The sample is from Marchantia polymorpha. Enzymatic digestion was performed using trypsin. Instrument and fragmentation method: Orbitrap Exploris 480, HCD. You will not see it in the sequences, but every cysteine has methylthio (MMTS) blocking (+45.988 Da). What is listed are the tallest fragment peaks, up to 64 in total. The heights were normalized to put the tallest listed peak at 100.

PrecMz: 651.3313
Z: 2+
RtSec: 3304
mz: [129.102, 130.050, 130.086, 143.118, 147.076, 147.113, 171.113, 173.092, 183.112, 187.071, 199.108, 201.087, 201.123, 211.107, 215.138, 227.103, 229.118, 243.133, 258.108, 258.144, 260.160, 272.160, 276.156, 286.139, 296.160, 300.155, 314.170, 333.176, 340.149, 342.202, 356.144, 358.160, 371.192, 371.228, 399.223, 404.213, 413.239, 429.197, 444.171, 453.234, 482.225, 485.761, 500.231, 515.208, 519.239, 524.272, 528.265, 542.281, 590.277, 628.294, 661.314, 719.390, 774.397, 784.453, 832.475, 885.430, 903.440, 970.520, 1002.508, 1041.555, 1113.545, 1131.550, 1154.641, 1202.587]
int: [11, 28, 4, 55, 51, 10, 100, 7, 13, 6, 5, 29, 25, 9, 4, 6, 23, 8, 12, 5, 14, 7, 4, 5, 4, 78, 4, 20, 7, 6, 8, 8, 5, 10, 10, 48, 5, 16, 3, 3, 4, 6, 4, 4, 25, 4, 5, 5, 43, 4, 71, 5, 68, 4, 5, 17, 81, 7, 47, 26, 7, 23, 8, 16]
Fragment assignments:
147.11	y1 +K
276.16	y2 +E
333.18	y3 +G
404.21	y4 +A
519.24	y5 +D
590.28	y6 +A
661.31	y7 +A
774.40	y8 +L
903.44	y9 +E
1002.51	y10 +V
1131.55	y11 +E
1202.59	y12 +A
171.11	b2 +VA
300.16	b3 +E
399.22	b4 +V
528.27	b5 +E
129.10	y1-18
130.09	y1-17
258.14	y2-18
885.43	y9-18
1113.55	y11-18
143.12	a2
272.16	a3
371.23	a4
173.09	internal AE-28
187.07	internal AD
201.09	internal AE
201.12	internal EV-28
211.11	internal EV-18
215.14	internal EL-28
229.12	internal EV
243.13	internal EL
258.11	internal AAD
296.16	internal ELA-18
314.17	internal ELA
340.15	internal EVE-18
342.20	internal VEL
358.16	internal EVE
371.19	internal LAAD
413.24	internal VELA
429.20	internal AEVE
Peptide call: VAEVELAADAGEK (very high)
PTMs: none
Error: -2.3 ppm
Bond coverage: 12 of 12
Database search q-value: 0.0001
From protein: proline--tRNA ligase (AXG93_4448s1320, A0A176VDQ2)
Location: 8-20
Residues whose order the peaks leave open: none